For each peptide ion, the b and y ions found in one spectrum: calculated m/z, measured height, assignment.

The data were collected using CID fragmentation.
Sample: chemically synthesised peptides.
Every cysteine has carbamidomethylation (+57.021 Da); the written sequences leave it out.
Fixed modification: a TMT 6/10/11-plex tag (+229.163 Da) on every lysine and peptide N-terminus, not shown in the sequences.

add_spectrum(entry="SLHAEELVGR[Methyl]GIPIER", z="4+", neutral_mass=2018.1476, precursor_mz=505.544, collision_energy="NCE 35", mz_values=[175.119,257.653,284.176,304.162,317.202,319.695,375.236,384.216,417.246,418.251,427.764,430.286,445.924,448.737,456.275,461.265,464.931,484.944,514.298,530.630,534.977,554.814,562.351,567.345,568.325,572.672,583.324,615.686,627.382,638.382,668.383,684.404,691.394,696.893,726.912,753.435,795.442,854.521,858.504], intensity_values=[7,4,71,1,8,17,3,31,3,2,4,57,7,41,25,4,15,14,20,4,2,4,39,24,9,2,2,3,73,3,2,8,87,11,100,24,1,1,3], ann=["y1","y4++","b3++","y2","b1","b4++","y10+++","b5++","y3","y11+++","y7++","b2","b10+++","b6++","y8++","y12+++","b11+++","y13+++","y4","y14+++","b13+++","b8++","y10++","b3","y15+++","b14+++","b9++","b15+++","y5","b4","b10++","y6","y12++","b11++","y13++","b12++","y14++","y7","b14++"])

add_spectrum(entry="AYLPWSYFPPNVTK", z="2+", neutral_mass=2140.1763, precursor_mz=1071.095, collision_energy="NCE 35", mz_values=[301.207,376.276,464.271,477.323,576.392,577.355,674.407,690.435,782.922,787.488,839.464,860.487,884.540,947.519,1031.609,1110.582,1194.672,1257.651,1281.704,1354.703,1467.783,1564.836,1565.799,1664.867,1677.920,1765.915,1840.984], intensity_values=[2,4,27,7,5,45,3,3,2,9,1,8,100,12,24,15,10,46,12,1,3,47,25,2,4,2,2], ann=["b1","y1","b2","y2","y3","b3","b4","y4","y11++","y5","y12++","b5","y6","b6","y7","b7","y8","b8","y9","b9","y10","y11","b11","b12","y12","b13","y13"])

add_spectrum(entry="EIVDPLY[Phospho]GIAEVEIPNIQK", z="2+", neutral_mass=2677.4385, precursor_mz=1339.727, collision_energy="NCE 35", mz_values=[376.276,472.297,504.334,571.365,617.418,685.398,686.392,731.461,783.445,828.514,891.966,896.529,941.598,948.508,997.034,1054.547,1070.641,1139.559,1160.624,1169.709,1196.580,1298.752,1309.664,1369.789,1380.701,1482.873,1509.744,1539.894,1608.812,1737.855,1782.924,1850.939,1896.008,1993.061], intensity_values=[1,7,5,12,4,4,85,2,1,100,1,5,22,1,1,2,25,12,1,17,7,13,16,14,8,3,14,11,16,17,3,44,9,42], ann=["y1","b2","y2","b3","y3","y10++","b4","y4","b5","y5","y13++","b6","y6","y14++","y15++","y16++","y7","b7","y18++","y8","b8","y9","b9","y10","b10","y11","b11","y12","b12","b13","y13","b14","y14","y15"])

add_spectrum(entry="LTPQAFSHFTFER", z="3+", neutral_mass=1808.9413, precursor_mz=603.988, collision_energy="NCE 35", mz_values=[175.119,226.119,304.162,343.254,418.706,444.302,451.230,462.222,541.355,552.278,556.309,571.275,629.843,635.304,669.413,680.367,683.831,699.346,734.354,740.450,753.901,818.422,836.405,887.519,923.437,974.551,1070.505,1141.542], intensity_values=[5,9,3,9,56,53,14,24,4,64,36,13,17,2,38,17,9,100,9,75,11,51,50,30,43,37,14,7], ann=["y1","y3++","y2","b1","y6++","b2","y3","y7++","b3","y4","b8++","y9++","b9++","y10++","b4","b10++","y11++","y5","y12++","b5","b11++","b12++","y6","b6","y7","b7","y8","y9"])

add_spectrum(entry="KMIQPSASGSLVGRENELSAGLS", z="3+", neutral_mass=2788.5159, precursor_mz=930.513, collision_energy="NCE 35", mz_values=[416.280,480.309,572.352,587.428,607.870,651.386,676.351,679.897,723.413,779.955,829.489,831.553,858.000,936.050,959.611,1000.572,1057.593,1122.115,1132.559,1178.657,1222.173,1231.628,1257.691,1286.202], intensity_values=[2,6,2,1,2,2,1,1,5,4,8,2,100,1,4,2,3,10,4,18,9,2,7,20], ann=["b3++","b4++","b6++","b1","b7++","b8++","y7","b9++","b10++","b11++","b12++","b3","b13++","b14++","b4","b15++","b16++","b17++","y11","b18++","b19++","y12","b20++","b21++"])

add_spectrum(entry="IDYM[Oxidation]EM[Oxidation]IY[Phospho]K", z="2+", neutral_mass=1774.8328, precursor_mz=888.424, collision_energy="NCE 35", mz_values=[343.254,376.276,458.281,619.305,621.345,717.300,732.389,768.380,879.425,897.423,1008.467,1044.458,1155.503,1157.542,1318.566,1400.572,1433.593], intensity_values=[17,14,100,20,15,2,16,12,61,14,5,7,5,9,48,7,13], ann=["b1","y1","b2","y2","b3","y8++","y3","b4","y4","b5","y5","b6","y6","b7","y7","b8","y8"])

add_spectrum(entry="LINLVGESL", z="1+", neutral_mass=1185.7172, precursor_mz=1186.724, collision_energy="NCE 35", mz_values=[343.254,456.338,570.381,683.465,782.534,839.555,844.477,968.598,1055.630], intensity_values=[4,15,38,63,87,27,1,100,50], ann=["b1","b2","b3","b4","b5","b6","y8","b7","b8"])